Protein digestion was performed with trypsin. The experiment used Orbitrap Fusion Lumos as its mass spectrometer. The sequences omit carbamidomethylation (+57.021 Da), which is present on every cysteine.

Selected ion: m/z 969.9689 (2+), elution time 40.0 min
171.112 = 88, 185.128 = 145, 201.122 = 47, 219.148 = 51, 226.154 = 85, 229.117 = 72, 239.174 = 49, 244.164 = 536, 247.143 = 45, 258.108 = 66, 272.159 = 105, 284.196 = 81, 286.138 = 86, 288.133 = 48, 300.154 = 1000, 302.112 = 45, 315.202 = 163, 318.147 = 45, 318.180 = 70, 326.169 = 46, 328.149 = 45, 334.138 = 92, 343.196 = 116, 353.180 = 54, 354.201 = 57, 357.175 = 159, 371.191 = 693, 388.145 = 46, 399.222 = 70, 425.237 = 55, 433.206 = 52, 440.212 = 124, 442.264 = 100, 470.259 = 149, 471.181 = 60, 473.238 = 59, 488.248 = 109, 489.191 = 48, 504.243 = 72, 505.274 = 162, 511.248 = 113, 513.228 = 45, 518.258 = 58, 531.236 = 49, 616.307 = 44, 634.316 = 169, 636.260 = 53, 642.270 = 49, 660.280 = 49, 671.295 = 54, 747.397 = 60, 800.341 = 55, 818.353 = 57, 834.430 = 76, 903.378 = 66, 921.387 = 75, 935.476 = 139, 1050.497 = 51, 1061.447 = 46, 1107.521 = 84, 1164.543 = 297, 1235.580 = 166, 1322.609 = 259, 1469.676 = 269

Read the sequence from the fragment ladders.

The uncharged mass of the precursor at m/z 969.9689 (2+) is 1937.923 Da.

The y series is read from the C-terminus and starts from water plus a proton (19.018):
y2 244.164: +225.146 = a gap (could be K + P, in either order)
y3 315.202: +71.038 = A
y4 505.274: +190.072 = W(+3.99)
y5 634.316: +129.042 = E
y6 747.397: +113.081 = L/I
y7 834.430: +87.033 = S
y8 935.476: +101.046 = T
y9 1050.497: +115.021 = D
y10 1107.521: +57.024 = G
y11 1164.543: +57.022 = G
y12 1235.580: +71.037 = A
y13 1322.609: +87.029 = S
y14 1469.676: +147.067 = F
Last y -> MH+ (whole peptide): 469.25 = an unresolved gap

Starting from a proton (1.007), the b series reads from the N-terminus:
b 300.154: +299.147 = a gap (could be L/I + W, in either order)
b 371.191: +71.037 = A
b 470.259: +99.068 = V

From these steps alone: <gap 299.147>AVFSAGGDTSLEW(kyn)A<gap 225.146>. Any L could be I.

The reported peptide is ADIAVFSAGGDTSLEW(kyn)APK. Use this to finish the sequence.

299.147 Da is ADI, whose residues add up to 299.148.
225.146 Da is PK, whose residues add up to 225.148.
Total: 1937.937 Da calculated, 1937.923 Da from the precursor.

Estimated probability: 0.90
Peak annotations: 244.164 = y2, 315.202 = y3, 505.274 = y4, 634.316 = y5, 747.397 = y6, 834.430 = y7, 935.476 = y8, 1050.497 = y9, 1107.521 = y10, 1164.543 = y11, 1235.580 = y12, 1322.609 = y13, 1469.676 = y14, 300.154 = b3, 371.191 = b4, 470.259 = b5, 226.154 = y2-18, 488.248 = y4-17, 616.307 = y5-18, 353.180 = b4-18, 272.159 = a3, 343.196 = a4, 442.264 = a5, 171.112 = internal-AV, 185.128 = internal-IA, 201.122 = internal-SL, 219.148 = internal-VF-28, 229.117 = internal-DI, 247.143 = internal-VF, 284.196 = internal-IAV, 318.180 = internal-AVF, 399.222 = internal-DIAV, 433.206 = internal-LEW(kyn), 504.243 = internal-LEW(kyn)A